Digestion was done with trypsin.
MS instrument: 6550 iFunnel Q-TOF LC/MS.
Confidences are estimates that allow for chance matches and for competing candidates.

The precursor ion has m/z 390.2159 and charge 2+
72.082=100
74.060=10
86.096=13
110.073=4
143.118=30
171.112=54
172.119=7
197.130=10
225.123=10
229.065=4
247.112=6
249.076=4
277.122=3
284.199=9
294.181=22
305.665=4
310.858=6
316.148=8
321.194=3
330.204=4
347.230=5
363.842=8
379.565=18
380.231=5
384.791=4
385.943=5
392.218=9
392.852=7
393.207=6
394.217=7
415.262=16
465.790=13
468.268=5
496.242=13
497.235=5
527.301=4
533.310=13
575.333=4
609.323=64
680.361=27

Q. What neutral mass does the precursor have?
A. (m/z − 1.00728) × 2 = 778.417 Da.

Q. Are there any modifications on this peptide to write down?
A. Modifications to report: none.

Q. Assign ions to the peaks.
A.
72.082: Imm-V
86.096: Imm-L/I
143.118: a2
171.112: b2
284.199: b3
294.181: y2
316.148: internal LSD
496.242: y4
609.323: y5
680.361: y6

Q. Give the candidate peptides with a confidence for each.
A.
  VALSDFK [0.85]

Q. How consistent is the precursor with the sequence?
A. The m/z should be 390.2185 in theory, so the error is -6.7 ppm.

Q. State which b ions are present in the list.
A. b2 and b3.

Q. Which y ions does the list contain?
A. y2, y4, y5 and y6.